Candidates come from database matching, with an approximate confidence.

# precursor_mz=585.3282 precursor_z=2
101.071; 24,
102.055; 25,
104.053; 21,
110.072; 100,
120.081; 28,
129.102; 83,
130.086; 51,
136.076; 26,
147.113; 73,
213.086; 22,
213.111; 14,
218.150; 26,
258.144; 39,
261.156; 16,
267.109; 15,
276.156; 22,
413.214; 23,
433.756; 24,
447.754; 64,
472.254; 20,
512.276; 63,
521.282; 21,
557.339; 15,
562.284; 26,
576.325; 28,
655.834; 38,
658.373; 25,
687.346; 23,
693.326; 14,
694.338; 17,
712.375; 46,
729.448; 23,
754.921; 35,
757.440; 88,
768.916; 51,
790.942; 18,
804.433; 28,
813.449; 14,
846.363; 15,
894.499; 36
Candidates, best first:
* IGRTMVVHEK	0.80
* anything else	0.20
Measured neutral mass: 1168.642 Da
Assigned peaks: 110.07 [imm(H)]; 757.44 [b7]; 129.10 [y1-H2O]; 147.11 [y1]; 447.75 [b8²⁺]; 130.09 [y1-NH3]; 258.14 [y2-H2O]; 894.50 [b8]; 576.33 [prec-H2O²⁺]; 658.37 [b6]; 102.06 [imm(E)]; 729.45 [a7]; 413.21 [y3]; 276.16 [y2]; 104.05 [imm(M)]; 267.11 [HE internal]

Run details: The sample analysed here came from Mus musculus. Sample conditions: strain: C57BL/10J; extract: SDS lysate, MED FASP LysC and trypsin digest. For digestion, trypsin was used. Precursors were fragmented using HCD; instrument: Q Exactive HF.